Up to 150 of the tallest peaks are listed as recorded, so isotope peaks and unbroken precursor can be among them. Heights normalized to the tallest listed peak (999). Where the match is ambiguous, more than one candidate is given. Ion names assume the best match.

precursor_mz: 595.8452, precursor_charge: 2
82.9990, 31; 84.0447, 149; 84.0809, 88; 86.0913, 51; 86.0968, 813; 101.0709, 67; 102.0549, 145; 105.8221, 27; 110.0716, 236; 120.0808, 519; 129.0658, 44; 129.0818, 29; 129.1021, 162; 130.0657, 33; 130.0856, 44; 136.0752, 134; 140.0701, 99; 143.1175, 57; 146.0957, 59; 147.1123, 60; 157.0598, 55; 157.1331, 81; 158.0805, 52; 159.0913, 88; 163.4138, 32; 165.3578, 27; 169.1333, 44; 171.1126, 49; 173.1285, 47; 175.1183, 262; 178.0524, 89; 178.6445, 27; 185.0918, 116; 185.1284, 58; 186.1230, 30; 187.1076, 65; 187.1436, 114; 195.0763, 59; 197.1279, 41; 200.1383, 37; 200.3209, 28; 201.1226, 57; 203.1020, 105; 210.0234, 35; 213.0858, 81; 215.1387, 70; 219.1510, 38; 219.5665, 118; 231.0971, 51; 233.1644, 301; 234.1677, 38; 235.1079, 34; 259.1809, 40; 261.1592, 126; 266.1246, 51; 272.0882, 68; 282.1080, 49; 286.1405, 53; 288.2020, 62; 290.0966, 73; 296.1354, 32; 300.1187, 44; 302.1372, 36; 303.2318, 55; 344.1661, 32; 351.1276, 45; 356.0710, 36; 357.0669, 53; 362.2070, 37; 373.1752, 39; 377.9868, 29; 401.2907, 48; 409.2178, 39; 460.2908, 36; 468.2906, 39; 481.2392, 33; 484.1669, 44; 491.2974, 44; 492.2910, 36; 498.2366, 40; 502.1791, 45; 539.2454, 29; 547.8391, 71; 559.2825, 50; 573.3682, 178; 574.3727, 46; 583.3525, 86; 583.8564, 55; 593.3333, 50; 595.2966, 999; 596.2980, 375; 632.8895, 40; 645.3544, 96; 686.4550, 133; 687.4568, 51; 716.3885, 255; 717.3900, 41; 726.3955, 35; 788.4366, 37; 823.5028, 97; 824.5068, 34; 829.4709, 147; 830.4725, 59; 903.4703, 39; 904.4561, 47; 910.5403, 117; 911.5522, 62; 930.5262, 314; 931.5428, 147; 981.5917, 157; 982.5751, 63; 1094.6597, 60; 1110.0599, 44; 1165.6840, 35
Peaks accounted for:
ion	m/z
y(1)	175.1183
y(2)	288.2020
y(3)	401.2907
y(5)	645.3544
y(6)	716.3885
y(7)	829.4709
y(8)	930.5262
b(2)	261.1592
b(3)	362.2070
b(8)	903.4703
a(2)	233.1644
imm. E-H2O	84.0447
imm. L/I	86.0968
imm. E	102.0549
imm. F	120.0808
a(2) M+1	234.1677
y(6) M+1	717.3900
y(7) M+1	830.4725
Peptide matches:
- FLTLAEDILR, very high
Modified residues: none
Calculated monoisotopic mass: 1189.6707 Da
Matched intensity: 33%
Cleavages seen: 7 of 9
Protein: Ras-related protein Rab-10 (RAB10, P61026)
Protein's organism: Homo sapiens
Neutral mass: 1189.676 Da
Termini: one end was not made by the enzyme
Order not fixed by the main ion series: F1-L2, E6-D7

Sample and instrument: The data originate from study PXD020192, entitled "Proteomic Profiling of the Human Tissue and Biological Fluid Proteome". The material is from Homo sapiens. Sample details: material: frontal cortex; clinical group: normal. Digest: trypsin. MS2 spectra: HCD, acquired on Q Exactive HF.